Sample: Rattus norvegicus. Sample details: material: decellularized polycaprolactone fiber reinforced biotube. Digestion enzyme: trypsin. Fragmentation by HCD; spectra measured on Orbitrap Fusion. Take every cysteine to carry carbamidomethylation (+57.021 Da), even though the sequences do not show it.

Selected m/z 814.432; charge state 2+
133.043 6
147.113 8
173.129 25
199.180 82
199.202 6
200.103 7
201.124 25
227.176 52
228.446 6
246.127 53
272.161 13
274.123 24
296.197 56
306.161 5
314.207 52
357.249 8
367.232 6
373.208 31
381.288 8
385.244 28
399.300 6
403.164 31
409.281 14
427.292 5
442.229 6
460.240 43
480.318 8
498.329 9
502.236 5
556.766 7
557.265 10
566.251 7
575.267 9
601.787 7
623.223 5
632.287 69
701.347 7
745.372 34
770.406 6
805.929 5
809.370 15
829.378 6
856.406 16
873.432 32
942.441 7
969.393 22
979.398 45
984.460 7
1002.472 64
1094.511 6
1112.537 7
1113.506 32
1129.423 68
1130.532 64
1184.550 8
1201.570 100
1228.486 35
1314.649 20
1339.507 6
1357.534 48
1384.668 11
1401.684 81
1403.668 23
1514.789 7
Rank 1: ILSLAQEQIGDSPEK - almost certain, 99%
Modifications: none
Matched intensity: 67%
Cleavages seen: 12 of 14
Measured neutral mass: 1626.849 Da
Matched peaks:
mz,ion
147.113,y1 +K
373.208,y3 +PE
460.240,y4 +S
575.267,y5 +D
632.287,y6 +G
745.372,y7 +I
873.432,y8 +Q
1002.472,y9 +E
1130.532,y10 +Q
1201.570,y11 +A
1314.649,y12 +L
1401.684,y13 +S
701.347,y13²⁺
227.176,b2 +IL
314.207,b3 +S
427.292,b4 +L
498.329,b5 +A
442.229,y4-H2O
856.406,y8-NH3
984.460,y9-H2O
1113.506,y10-NH3
556.766,y10-H2O²⁺
1184.550,y11-NH3
1384.668,y13-NH3
296.197,b3-H2O
409.281,b4-H2O
480.318,b5-H2O
199.180,a2
173.129,int. LS-CO
200.103,int. AQ
201.124,int. LS
272.161,int. SLA
385.244,int. LSLA